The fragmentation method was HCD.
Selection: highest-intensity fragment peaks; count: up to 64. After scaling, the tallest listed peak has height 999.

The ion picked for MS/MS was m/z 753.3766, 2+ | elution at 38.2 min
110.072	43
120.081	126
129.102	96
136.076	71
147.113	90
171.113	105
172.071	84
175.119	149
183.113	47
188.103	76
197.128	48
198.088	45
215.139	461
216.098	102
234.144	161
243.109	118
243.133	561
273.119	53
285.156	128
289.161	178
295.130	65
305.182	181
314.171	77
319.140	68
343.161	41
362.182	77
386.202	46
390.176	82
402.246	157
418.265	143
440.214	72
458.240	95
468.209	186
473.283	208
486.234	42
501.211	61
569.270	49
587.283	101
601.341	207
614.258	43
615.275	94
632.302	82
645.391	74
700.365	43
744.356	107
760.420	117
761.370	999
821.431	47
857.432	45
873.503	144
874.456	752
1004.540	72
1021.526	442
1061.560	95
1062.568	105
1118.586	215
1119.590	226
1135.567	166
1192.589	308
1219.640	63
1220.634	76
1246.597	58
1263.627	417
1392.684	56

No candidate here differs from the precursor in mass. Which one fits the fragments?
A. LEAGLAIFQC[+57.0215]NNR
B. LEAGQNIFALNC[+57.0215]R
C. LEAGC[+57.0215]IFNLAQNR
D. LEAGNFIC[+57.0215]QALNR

D

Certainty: 99%
Peaks accounted for:
175.119 y1
289.161 y2
402.246 y3
473.283 y4
601.341 y5
761.370 y6
874.456 y7
1021.526 y8
1135.567 y9
1192.589 y10
1263.627 y11
243.133 b2
314.171 b3
632.302 b6
857.432 y7-17
1246.597 y11-17
468.209 b5-17
615.275 b6-17
215.139 a2
172.071 int. GN
243.109 int. AGN
319.140 int. GNF
390.176 int. AGNF
120.081 immonium F